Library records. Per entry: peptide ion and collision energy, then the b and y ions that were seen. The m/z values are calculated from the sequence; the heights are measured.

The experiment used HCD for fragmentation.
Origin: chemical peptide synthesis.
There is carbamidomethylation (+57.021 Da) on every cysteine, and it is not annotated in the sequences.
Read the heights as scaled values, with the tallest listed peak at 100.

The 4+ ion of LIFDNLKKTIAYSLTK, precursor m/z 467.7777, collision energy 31
147.113 28 y1
181.126 2 y3(2+)
224.642 7 y4(2+)
227.175 59 b2
248.160 62 y2
306.174 9 y5(2+)
341.692 4 y6(2+)
361.245 28 y3
374.244 4 b3
448.277 100 y4
460.613 2 y12(3+)
489.271 11 b4
512.805 4 y9(2+)
537.321 4 b9(2+)
547.979 17 y14(3+)
611.340 68 y5
682.377 71 y6
690.417 28 y12(2+)
747.930 51 y13(2+)
795.461 14 y7
821.464 27 y14(2+)
844.493 3 b7
896.509 16 y8
1024.604 10 y9

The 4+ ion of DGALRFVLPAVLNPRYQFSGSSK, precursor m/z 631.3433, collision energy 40
147.113 49 y1
173.056 13 b2
234.145 29 y2
244.093 16 b3
321.177 12 y3
330.677 3 b6(2+)
378.198 14 y4
380.211 8 b7(2+)
465.230 17 y5
485.279 4 b9(2+)
513.278 37 b5
520.798 5 b10(2+)
550.958 15 y15(3+)
578.791 38 y10(2+)
612.299 13 y6
635.812 26 y11(2+)
660.346 50 b6
692.354 49 y12(2+)
732.422 18 b14(2+)
741.889 44 y13(2+)
759.415 100 b7
760.427 38 y20(3+)
777.407 44 y14(2+)
825.934 69 y15(2+)
872.499 65 b8
882.476 4 y16(2+)
903.421 6 y8
1040.589 11 b10
1156.575 22 y10
1270.617 11 y11
1383.702 5 y12

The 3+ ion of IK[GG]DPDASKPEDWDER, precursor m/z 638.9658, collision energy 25
175.119 6 y1
304.162 57 y2
342.172 1 b5(2+)
356.229 19 b2
419.188 1 y3
471.256 38 b3
473.699 35 y7(2+)
485.254 4 b8(2+)
533.780 1 b9(2+)
537.746 8 y8(2+)
581.262 3 y9(2+)
598.301 1 b10(2+)
605.268 14 y4
616.781 27 y10(2+)
655.815 10 b11(2+)
674.294 3 y11(2+)
683.336 13 b5
720.295 7 y5
722.821 100 y12(2+)
748.854 1 b12(2+)
754.373 14 b6
780.334 95 y13(2+)
806.368 42 b13(2+)
841.405 30 b7
849.337 4 y6
870.889 3 b14(2+)
901.403 31 y14(2+)
946.390 88 y7
969.500 7 b8
1074.485 2 y8
1161.517 3 y9

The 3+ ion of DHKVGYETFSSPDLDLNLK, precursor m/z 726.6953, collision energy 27
147.113 6 y1
253.093 25 b2
260.197 4 y2
374.240 9 y3
381.188 6 b3
415.196 6 b7(2+)
464.261 87 y8(2+)
465.719 16 b8(2+)
480.257 9 b4
487.324 16 y4
507.777 16 y9(2+)
537.278 3 b5
539.254 17 b9(2+)
582.770 12 b10(2+)
602.351 12 y5
624.827 2 y11(2+)
626.286 11 b11(2+)
700.341 6 b6
732.326 3 b13(2+)
829.384 10 b7
830.462 18 y7
846.381 4 b15(2+)
927.515 100 y8
930.432 10 b8
959.945 3 b17(2+)
963.496 4 y17(2+)
1014.547 30 y9
1077.500 5 b9
1101.579 40 y10
1164.532 4 b10
1248.647 7 y11
1251.564 7 b11
1349.695 2 y12

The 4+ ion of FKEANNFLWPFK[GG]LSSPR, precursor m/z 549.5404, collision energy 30
175.119 2 y1
272.172 12 y2
276.171 2 b2
352.672 7 b6(2+)
359.204 10 y3
401.233 3 y6(2+)
405.213 2 b3
426.206 6 b7(2+)
446.236 32 y4
474.767 4 y7(2+)
476.250 2 b4
523.293 100 y8(2+)
559.320 25 y5
590.293 3 b5
616.333 47 y9(2+)
672.875 4 y10(2+)
704.336 17 b6
746.409 1 y11(2+)
801.458 11 y6
818.917 1 b12(2+)
851.405 11 b7
948.526 9 y7
960.492 2 y15(2+)
964.489 10 b8
1045.579 22 y8
1150.568 3 b9

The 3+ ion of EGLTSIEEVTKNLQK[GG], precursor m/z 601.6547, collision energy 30
187.071 23 b2
261.156 100 y1
300.155 7 b3
372.722 2 y5(2+)
389.214 17 y2
401.203 4 b4
423.246 2 y6(2+)
472.780 3 y7(2+)
488.235 1 b5
502.298 8 y3
537.301 10 y8(2+)
601.822 29 y9(2+)
616.341 11 y4
651.333 2 b12(2+)
658.364 24 y10(2+)
701.880 36 y11(2+)
730.362 2 b7
744.436 17 y5
752.404 28 y12(2+)
808.946 4 y13(2+)
837.457 4 y14(2+)
845.484 41 y6
859.404 1 b8
944.552 20 y7
1073.595 18 y8
1202.638 15 y9
1315.722 1 y10

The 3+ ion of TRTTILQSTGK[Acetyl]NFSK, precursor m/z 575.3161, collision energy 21
147.113 7 y1
234.145 13 y2
343.713 29 b6(2+)
361.695 8 y6(2+)
381.213 2 y3
407.743 52 b7(2+)
412.219 26 y7(2+)
451.259 19 b8(2+)
455.735 26 y8(2+)
460.251 5 b4
495.256 11 y4
519.764 20 y9(2+)
573.336 81 b5
576.306 14 y10(2+)
615.346 2 b11(2+)
665.362 12 y5
672.367 2 b12(2+)
686.420 63 b6
722.383 76 y6
745.902 9 b13(2+)
789.418 5 b14(2+)
814.478 35 b7
823.431 40 y7
901.510 12 b8
910.463 100 y8
1038.521 15 y9

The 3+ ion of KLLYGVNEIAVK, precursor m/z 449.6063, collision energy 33
147.113 48 y1
159.113 6 y3(2+)
242.186 5 b2
246.181 32 y2
317.218 71 y3
337.198 1 y6(2+)
355.270 24 b3
430.302 42 y4
459.258 1 b8(2+)
518.334 13 b4
559.345 21 y5
575.355 100 b5
673.388 70 y6
772.456 3 y7
788.466 7 b7
829.478 4 y8
917.509 9 b8

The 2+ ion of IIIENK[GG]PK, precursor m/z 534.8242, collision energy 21
147.113 3 y1
227.175 44 b2
244.166 5 y2
340.259 6 b3
421.740 24 y6(2+)
469.302 3 b4
478.282 3 y7(2+)
486.303 3 y3
600.346 9 y4
729.389 22 y5
825.483 5 b6
842.473 100 y6
955.557 4 y7

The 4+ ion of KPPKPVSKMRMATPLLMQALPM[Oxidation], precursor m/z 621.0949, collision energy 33
166.053 18 y1
226.155 6 b2
263.106 100 y2
323.208 2 b3
376.190 2 y3
517.295 3 b14(3+)
554.990 7 b15(3+)
592.684 12 b16(3+)
636.365 5 b17(3+)
679.051 4 b18(3+)
702.730 4 b19(3+)
726.913 4 b13(2+)
831.981 23 b15(2+)
888.523 34 b16(2+)
954.043 15 b17(2+)
1018.073 4 b18(2+)
1053.591 8 b19(2+)

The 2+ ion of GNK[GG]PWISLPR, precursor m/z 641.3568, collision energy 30
172.072 1 b2
175.119 2 y1
272.172 8 y2
385.256 3 y3
414.210 38 b3
434.756 3 y7(2+)
472.288 14 y4
555.825 16 y8(2+)
585.372 7 y5
771.451 7 y6
810.426 2 b6
868.504 100 y7
897.458 2 b7
1010.542 1 b8
1110.642 1 y8

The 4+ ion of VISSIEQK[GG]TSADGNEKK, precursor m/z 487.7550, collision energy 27
147.113 14 y1
213.160 39 b2
275.208 10 y2
288.161 17 y5(2+)
300.192 3 b3
345.674 9 y6(2+)
381.193 6 y7(2+)
424.709 14 y8(2+)
475.233 29 y9(2+)
521.265 30 y13(3+)
550.276 17 y14(3+)
575.315 26 y5
579.287 77 y15(3+)
596.302 31 y10(2+)
601.302 4 b16(3+)
616.981 9 y16(3+)
660.331 33 y11(2+)
687.349 5 b12(2+)
690.342 29 y6
715.860 41 b13(2+)
724.852 100 y12(2+)
761.379 22 y7
772.881 10 b14(2+)
781.394 72 y13(2+)
824.910 37 y14(2+)
848.411 32 y8
868.427 31 y15(2+)
949.458 20 y9